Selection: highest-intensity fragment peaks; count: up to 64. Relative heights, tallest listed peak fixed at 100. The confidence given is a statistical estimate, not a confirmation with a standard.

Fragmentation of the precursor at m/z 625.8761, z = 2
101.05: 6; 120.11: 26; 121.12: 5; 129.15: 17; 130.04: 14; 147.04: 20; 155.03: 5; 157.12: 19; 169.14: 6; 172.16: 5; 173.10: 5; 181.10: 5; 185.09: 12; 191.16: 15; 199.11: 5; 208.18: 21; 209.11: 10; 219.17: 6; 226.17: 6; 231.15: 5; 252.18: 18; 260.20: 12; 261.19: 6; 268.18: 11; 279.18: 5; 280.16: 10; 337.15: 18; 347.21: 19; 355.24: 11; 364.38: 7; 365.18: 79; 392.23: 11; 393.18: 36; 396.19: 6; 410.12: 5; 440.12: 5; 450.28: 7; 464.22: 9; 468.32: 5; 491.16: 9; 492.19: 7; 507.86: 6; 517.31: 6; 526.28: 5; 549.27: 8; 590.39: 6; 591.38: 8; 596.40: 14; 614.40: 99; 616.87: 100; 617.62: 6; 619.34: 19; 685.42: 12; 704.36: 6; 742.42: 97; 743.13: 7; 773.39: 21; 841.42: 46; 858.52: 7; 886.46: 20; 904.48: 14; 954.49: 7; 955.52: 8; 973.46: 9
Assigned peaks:
147.04,y1 +K
260.20,y2 +I
347.21,y3 +S
517.31,y5 +GL
614.40,y6 +P
685.42,y7 +A
742.42,y8 +G
841.42,y9 +V
954.49,y10 +L
226.17,b2 +QP
410.12,b4 +AL
904.48,b10
129.15,y1-H2O
596.40,y6-H2O
208.18,b2-H2O
279.18,b3-H2O
280.16,b3-NH3
392.23,b4-H2O
393.18,b4-NH3
549.27,b6-NH3
619.34,b7-H2O
773.39,b9-H2O
886.46,b10-H2O
973.46,b11-H2O
101.05,a1
616.87,prec-H2O++
Call: QPALVGAPGLSIK (99%)
Molecular formula: C57H99N15O16 | Theoretical neutral mass: 1249.7394 Da | Mass error: -1.4 ppm | Share of listed intensity explained: 61% | Cleavages seen: 10 of 12 | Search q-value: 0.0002 | Order not fixed by the main ion series: Q1-P2, G9-L10

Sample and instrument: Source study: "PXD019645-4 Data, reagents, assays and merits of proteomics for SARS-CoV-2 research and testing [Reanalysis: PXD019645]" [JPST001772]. Protease: trypsin. Source instrument: Orbitrap Fusion Lumos. Fragments were measured at unit resolution, so match them within 0.5 m/z.